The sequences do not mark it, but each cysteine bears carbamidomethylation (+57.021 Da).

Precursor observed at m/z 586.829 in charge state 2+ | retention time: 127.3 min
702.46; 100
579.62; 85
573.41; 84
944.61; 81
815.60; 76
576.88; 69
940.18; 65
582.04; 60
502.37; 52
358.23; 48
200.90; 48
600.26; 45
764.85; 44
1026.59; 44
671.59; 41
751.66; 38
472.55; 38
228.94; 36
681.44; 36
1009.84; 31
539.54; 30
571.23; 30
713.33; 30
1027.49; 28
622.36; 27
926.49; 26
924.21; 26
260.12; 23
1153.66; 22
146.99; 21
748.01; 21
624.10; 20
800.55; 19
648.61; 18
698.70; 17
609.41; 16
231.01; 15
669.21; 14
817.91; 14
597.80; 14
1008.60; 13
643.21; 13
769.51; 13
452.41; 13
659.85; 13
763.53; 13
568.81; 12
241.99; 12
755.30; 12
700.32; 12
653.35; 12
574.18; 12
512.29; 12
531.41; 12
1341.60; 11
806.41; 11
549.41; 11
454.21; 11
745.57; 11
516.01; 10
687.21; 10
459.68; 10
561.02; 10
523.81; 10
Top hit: DLELEAELLK
Assignment confidence: near certain
Other candidates: n/a
Modifications: none; Molecular formula: C52H89N11O19; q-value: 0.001; Protein match: Fumarate hydratase class I (fumA, A0A975BU05); Location: 267-276; Species: Desulfonema magnum; Order not fixed by the main ion series: D1-L2
Ion assignments: 260.12 = y2+; 358.23 = b3+; 502.37 = y4+; 573.41 = y5+; 600.26 = b5+; 653.35 = b6-H2O+; 702.46 = y6+; 800.55 = b7+; 815.60 = y7+; 944.61 = y8+; 1008.60 = b9-H2O+; 1026.59 = b9+; 1027.49 = b9+ 13C

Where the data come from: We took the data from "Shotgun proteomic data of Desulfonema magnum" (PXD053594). The origin of the sample is Desulfonema magnum str. Montpellier. Sample conditions: material: cells; medium: succinate; extract: whole-cell lysate, in-solution tryptic digest (shotgun). The sample was digested using trypsin. Acquisition was done on Bruker Daltonics amaZon series. Low-resolution MS/MS; allow 0.5 m/z on fragment masses.